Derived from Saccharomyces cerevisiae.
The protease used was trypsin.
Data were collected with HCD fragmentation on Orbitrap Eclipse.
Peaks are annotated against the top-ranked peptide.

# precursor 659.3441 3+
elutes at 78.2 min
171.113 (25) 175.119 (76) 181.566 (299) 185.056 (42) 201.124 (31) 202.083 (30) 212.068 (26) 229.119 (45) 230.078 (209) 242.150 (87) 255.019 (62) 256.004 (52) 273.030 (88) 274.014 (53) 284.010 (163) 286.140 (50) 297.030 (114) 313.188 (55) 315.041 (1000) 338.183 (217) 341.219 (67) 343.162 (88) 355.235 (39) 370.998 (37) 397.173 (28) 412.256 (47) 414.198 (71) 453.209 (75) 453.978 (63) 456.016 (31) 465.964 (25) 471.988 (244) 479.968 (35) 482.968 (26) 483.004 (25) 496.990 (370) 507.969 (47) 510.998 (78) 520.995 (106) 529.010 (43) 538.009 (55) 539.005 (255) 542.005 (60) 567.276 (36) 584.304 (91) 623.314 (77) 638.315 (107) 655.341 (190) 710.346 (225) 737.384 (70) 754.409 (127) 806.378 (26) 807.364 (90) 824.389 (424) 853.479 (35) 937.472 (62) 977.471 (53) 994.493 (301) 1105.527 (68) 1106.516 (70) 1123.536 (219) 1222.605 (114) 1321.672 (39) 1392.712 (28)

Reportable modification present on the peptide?
Yes. Modification(s): acetylation on K5 and acetylation on K14.

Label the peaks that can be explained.
| m/z | ion |
|---|---|
| 824.389 | y6 |
| 994.493 | y8 |
| 710.346 | y5 |
| 1123.536 | y9 |
| 338.183 | y2 |
| 230.078 | b2 |
| 655.341 | b6 |
| 754.409 | b7 |
| 1222.605 | y10 |
| 638.315 | b6-NH3 |
| 584.304 | b5 |
| 807.364 | y6-NH3 |
| 343.162 | b3 |
| 242.150 | AK(+42.01) internal |
| 623.314 | y4 |
| 175.119 | y1 |
| 453.209 | y3 |
| 414.198 | b4 |
| 737.384 | b7-NH3 |
| 1106.516 | y9-NH3 |
| 1105.527 | y9-H2O |
| 341.219 | K(+42.01)AV internal |
| 937.472 | y7 |
| 313.188 | AK(+42.01)A internal |
| 977.471 | y8-NH3 |
| 286.140 | K(+42.01)D internal |
| 412.256 | AK(+42.01)AV internal |
| 229.119 | VE internal |
| 355.235 | LAK(+42.01) internal |
| 1321.672 | y11 |
| 567.276 | b5-NH3 |
| 853.479 | b8 |
| 201.124 | VE-CO internal |
| 202.083 | a2 |
| 1392.712 | y12 |
| 397.173 | b4-NH3 |
| 212.068 | b2-H2O |
| 806.378 | y6-H2O |
| 171.113 | AV internal |

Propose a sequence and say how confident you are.
DNLAK(+42.01)AVVEGLNSK(+42.01)DYR, 0.90

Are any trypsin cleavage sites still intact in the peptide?
There are none.

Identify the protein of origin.
mRNA transport regulator MTR10 (MTR10, Q99189), residues 933 to 949.

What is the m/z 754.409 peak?
The ion b7 accounts for m/z 754.409: the first 7 residues (DNLAKAV), charge 1+.